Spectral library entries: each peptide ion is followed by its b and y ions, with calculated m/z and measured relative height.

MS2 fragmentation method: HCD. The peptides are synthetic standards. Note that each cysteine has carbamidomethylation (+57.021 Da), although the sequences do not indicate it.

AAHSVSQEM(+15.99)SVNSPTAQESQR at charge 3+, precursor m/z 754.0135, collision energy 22
<175.119, 101> "y1"|<390.210, 186> "y3"|<458.728, 774> "y8++"|<466.241, 101> "b5"|<479.208, 194> "b9++"|
<502.244, 253> "y9++"|<519.252, 145> "y4"|<522.724, 107> "b10++"|<559.265, 220> "y10++"|<572.259, 212> "b11++"|
<629.280, 185> "b12++"|<647.311, 158> "y5"|<672.796, 799> "b13++"|<725.833, 75> "y13++"|<819.396, 88> "y7"|
<916.448, 999> "y8"|<957.409, 104> "b9"|<1003.480, 359> "y9"|<1044.442, 89> "b10"|<1117.523, 624> "y10"|
<1143.510, 130> "b11"|<1257.553, 82> "b12"|<1344.585, 155> "b13"

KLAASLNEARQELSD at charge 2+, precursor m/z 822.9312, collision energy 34
<134.045, 30> "y1"|<221.077, 227> "y2"|<242.186, 353> "b2"|<313.223, 331> "b3"|<334.161, 31> "y3"|
<384.261, 295> "b4"|<471.293, 116> "b5"|<527.804, 33> "b10++"|<584.377, 114> "b6"|<591.262, 29> "y5"|
<591.833, 30> "b11++"|<656.354, 413> "b12++"|<698.420, 59> "b7"|<712.896, 230> "b13++"|<747.363, 194> "y6"|
<756.412, 96> "b14++"|<818.400, 692> "y7"|<827.462, 62> "b8"|<947.443, 296> "y8"|<1054.600, 44> "b10"|
<1061.486, 756> "y9"|<1174.570, 470> "y10"|<1261.602, 945> "y11"|<1311.702, 44> "b12"|<1332.639, 618> "y12"|
<1403.676, 999> "y13"|<1516.760, 269> "y14"

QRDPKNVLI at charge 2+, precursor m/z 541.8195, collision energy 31
<132.102, 39> "y1"|<245.186, 239> "y2"|<285.167, 61> "b2"|<313.174, 170> "b5++"|<370.196, 358> "b6++"|
<400.194, 999> "b3"|<419.730, 609> "b7++"|<476.272, 332> "b8++"|<497.247, 80> "b4"|<625.342, 408> "b5"|
<683.445, 131> "y6"|<739.385, 190> "b6"|<838.453, 273> "b7"|<951.537, 46> "b8"

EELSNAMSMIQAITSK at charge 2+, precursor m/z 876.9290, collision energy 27
<147.113, 38> "y1"|<234.145, 66> "y2"|<259.092, 314> "b2"|<335.193, 384> "y3"|<372.177, 125> "b3"|
<448.277, 59> "y4"|<519.314, 166> "y5"|<573.251, 40> "b5"|<644.289, 185> "b6"|<647.372, 151> "y6"|
<760.456, 233> "y7"|<891.497, 187> "y8"|<978.529, 844> "y9"|<1109.569, 999> "y10"|<1180.606, 372> "y11"|
<1294.649, 308> "y12"|<1381.681, 440> "y13"

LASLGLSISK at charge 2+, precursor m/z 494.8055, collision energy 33
<147.113, 72> "y1"|<185.128, 628> "b2"|<234.145, 164> "y2"|<272.160, 222> "b3"|<347.229, 94> "y3"|
<359.229, 14> "y7++"|<385.245, 11> "b4"|<402.745, 11> "y8++"|<434.261, 223> "y4"|<442.266, 19> "b5"|
<547.345, 90> "y5"|<555.350, 10> "b6"|<604.366, 811> "y6"|<717.451, 206> "y7"|<804.483, 999> "y8"|
<875.520, 333> "y9"

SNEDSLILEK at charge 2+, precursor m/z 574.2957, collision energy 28
<147.113, 229> "y1"|<202.082, 759> "b2"|<276.155, 286> "y2"|<331.125, 181> "b3"|<389.239, 723> "y3"|
<446.152, 67> "b4"|<473.758, 19> "y8++"|<502.324, 349> "y4"|<530.780, 62> "y9++"|<533.184, 19> "b5"|
<615.408, 218> "y5"|<646.268, 46> "b6"|<702.440, 650> "y6"|<759.352, 52> "b7"|<817.467, 768> "y7"|
<872.436, 18> "b8"|<946.509, 999> "y8"|<1001.479, 14> "b9"|<1060.552, 23> "y9"

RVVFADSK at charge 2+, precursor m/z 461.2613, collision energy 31
<147.113, 207> "y1"|<234.145, 682> "y2"|<256.177, 15> "b2"|<287.179, 5> "b5++"|<349.172, 33> "y3"|
<355.245, 49> "b3"|<388.208, 3> "b7++"|<420.209, 20> "y4"|<502.314, 82> "b4"|<567.277, 17> "y5"|
<573.351, 100> "b5"|<666.346, 16> "y6"|<688.378, 999> "b6"|<765.414, 10> "y7"|<775.410, 101> "b7"

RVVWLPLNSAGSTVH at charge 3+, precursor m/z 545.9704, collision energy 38
<156.077, 656> "y1"|<255.145, 143> "y2"|<256.177, 17> "b2"|<271.166, 36> "b4++"|<327.708, 18> "b5++"|
<355.245, 104> "b3"|<356.193, 45> "y3"|<376.234, 8> "b6++"|<443.225, 51> "y4"|<491.751, 11> "y10++"|
<500.246, 156> "y5"|<533.314, 6> "b9++"|<541.325, 484> "b4"|<571.283, 100> "y6"|<654.409, 999> "b5"|
<658.315, 92> "y7"|<751.461, 13> "b6"|<772.358, 119> "y8"|<864.545, 99> "b7"|<885.442, 29> "y9"|
<978.588, 24> "b8"|<982.495, 25> "y10"

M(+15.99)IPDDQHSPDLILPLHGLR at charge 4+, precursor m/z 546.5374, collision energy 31
<175.119, 51> "y1"|<241.645, 90> "y4++"|<261.127, 153> "b2"|<288.203, 17> "y2"|<298.187, 19> "y5++"|
<345.224, 85> "y3"|<346.714, 329> "y6++"|<403.256, 110> "y7++"|<415.256, 20> "y11+++"|<459.798, 11> "y8++"|
<482.283, 170> "y4"|<516.340, 21> "y9++"|<519.221, 10> "b9++"|<570.981, 11> "y15+++"|<595.367, 72> "y5"|
<609.323, 14> "y16+++"|<622.380, 51> "y11++"|<633.277, 26> "b11++"|<641.674, 99> "y17+++"|<665.896, 13> "y12++"|
<692.420, 999> "y6"|<734.425, 14> "y13++"|<805.504, 213> "y7"|<913.481, 9> "y16++"|<918.588, 49> "y8"|
<1031.672, 17> "y9"|<1243.752, 10> "y11"

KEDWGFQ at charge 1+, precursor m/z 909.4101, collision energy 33
<147.076, 999> "y1"|<258.145, 369> "b2"|<294.145, 661> "y2"|<351.166, 169> "y3"|<373.172, 712> "b3"|
<537.246, 276> "y4"|<559.251, 499> "b4"|<616.273, 352> "b5"|<763.341, 737> "b6"

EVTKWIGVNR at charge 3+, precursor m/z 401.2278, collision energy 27
<175.119, 45> "y1"|<194.619, 12> "y3++"|<223.130, 12> "y4++"|<229.118, 12> "b2"|<279.672, 11> "y5++"|
<289.162, 156> "y2"|<330.166, 2> "b3"|<372.711, 4> "y6++"|<379.216, 1> "b6++"|<388.230, 113> "y3"|
<436.759, 54> "y7++"|<445.252, 999> "y4"|<458.261, 7> "b4"|<487.283, 83> "y8++"|<536.817, 9> "y9++"|
<558.336, 101> "y5"|<644.340, 12> "b5"|<744.415, 111> "y6"|<814.446, 1> "b7"|<872.510, 1> "y7"

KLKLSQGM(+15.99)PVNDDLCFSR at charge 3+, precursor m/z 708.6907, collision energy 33
<175.119, 999> "y1"|<242.186, 179> "b2"|<262.151, 147> "y2"|<370.281, 100> "b3"|<409.219, 204> "y3"|
<451.760, 129> "b8++"|<483.365, 60> "b4"|<500.286, 56> "b9++"|<569.250, 248> "y4"|<611.780, 141> "y10++"|
<682.334, 536> "y5"|<755.477, 133> "b7"|<797.361, 361> "y6"|<902.513, 294> "b8"|<912.388, 293> "y7"|
<1026.431, 968> "y8"|<1125.499, 110> "y9"|<1222.552, 303> "y10"

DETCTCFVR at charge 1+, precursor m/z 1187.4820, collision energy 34
<175.119, 885> "y1"|<245.077, 112> "b2"|<274.187, 92> "y2"|<346.124, 205> "b3"|<421.256, 161> "y3"|
<506.155, 128> "b4"|<581.286, 156> "y4"|<607.203, 108> "b5"|<682.334, 154> "y5"|<767.233, 71> "b6"|
<842.365, 120> "y6"|<914.302, 79> "b7"|<943.412, 581> "y7"|<1072.455, 999> "y8"

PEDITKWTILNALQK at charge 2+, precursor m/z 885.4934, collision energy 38
<147.113, 60> "y1"|<227.103, 205> "b2"|<275.171, 117> "y2"|<342.130, 999> "b3"|<388.255, 86> "y3"|
<455.214, 145> "b4"|<459.293, 85> "y4"|<542.787, 11> "b9++"|<573.336, 93> "y5"|<656.351, 13> "b11++"|
<684.356, 64> "b6"|<686.420, 108> "y6"|<691.869, 22> "b12++"|<799.504, 44> "y7"|<870.436, 37> "b7"|
<900.551, 89> "y8"|<971.483, 48> "b8"|<1084.567, 29> "b9"|<1086.631, 89> "y9"|<1197.651, 30> "b10"|
<1214.726, 43> "y10"|<1311.694, 8> "b11"|<1315.773, 33> "y11"|<1382.731, 18> "b12"